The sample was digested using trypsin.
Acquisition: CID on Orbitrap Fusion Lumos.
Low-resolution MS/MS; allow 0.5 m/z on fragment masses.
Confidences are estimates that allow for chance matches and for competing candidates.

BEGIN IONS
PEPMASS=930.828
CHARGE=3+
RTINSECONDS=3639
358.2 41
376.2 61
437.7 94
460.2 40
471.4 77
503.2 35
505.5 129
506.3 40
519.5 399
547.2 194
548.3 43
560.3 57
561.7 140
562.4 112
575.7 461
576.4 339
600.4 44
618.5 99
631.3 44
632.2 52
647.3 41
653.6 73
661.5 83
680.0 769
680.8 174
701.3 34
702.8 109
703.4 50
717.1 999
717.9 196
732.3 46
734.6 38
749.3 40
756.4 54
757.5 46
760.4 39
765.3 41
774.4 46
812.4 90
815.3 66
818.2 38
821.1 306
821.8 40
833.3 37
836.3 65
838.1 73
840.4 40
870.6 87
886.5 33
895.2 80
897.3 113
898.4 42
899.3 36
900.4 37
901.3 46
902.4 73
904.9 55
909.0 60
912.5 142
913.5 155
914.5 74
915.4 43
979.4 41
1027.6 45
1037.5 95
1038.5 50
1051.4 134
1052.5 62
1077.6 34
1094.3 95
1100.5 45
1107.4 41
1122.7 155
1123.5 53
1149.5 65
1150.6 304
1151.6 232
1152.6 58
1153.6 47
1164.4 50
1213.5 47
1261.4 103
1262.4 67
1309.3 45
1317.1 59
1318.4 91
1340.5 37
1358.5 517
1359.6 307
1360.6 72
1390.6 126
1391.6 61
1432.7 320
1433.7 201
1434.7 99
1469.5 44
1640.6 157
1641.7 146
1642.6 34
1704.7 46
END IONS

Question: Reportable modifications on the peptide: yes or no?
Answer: Yes (a TMT 6/10/11-plex tag on the N-terminus and a TMT 6/10/11-plex tag on K3).

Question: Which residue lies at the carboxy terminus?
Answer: R, arginine.

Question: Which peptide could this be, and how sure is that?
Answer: [TMT6plex]-TGK[TMT6plex]EYIPGQPPLSQSSDSSPTR
Certainty: very high, 99%
Lower-ranked matches: none found

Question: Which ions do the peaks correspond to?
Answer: 437.7 b4 2+; 460.2 y4; 519.5 b5 2+; 547.2 y5; 548.3 y5 M+1; 575.7 b6 2+; 631.3 y12 2+; 680.0 y13 2+; 717.1 b9 2+; 749.3 y7; 812.4 y16-NH3 2+ or y16-H2O 2+; 818.2 y8-H2O; 821.1 y16 2+ or y21 3+; 836.3 y8; 870.6 b12 2+; 1037.5 b5; 1038.5 b5 M+1; 1051.4 y10; 1052.5 y10 M+1; 1122.7 b17 2+; 1150.6 b6; 1151.6 b6 M+1; 1164.4 y11; 1261.4 y12; 1262.4 y12 M+1; 1340.5 y13-H2O; 1358.5 y13; 1359.6 y13 M+1; 1432.7 b9; 1433.7 b9 M+1; 1640.6 y16; 1641.7 y16 M+1

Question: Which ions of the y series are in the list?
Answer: y4, y5, y7, y8, y10, y11, y12, y13 and y16.

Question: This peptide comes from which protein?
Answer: Bifunctional glutamate/proline--tRNA ligase (EPRS1, P07814, Homo sapiens), residues 868 to 889.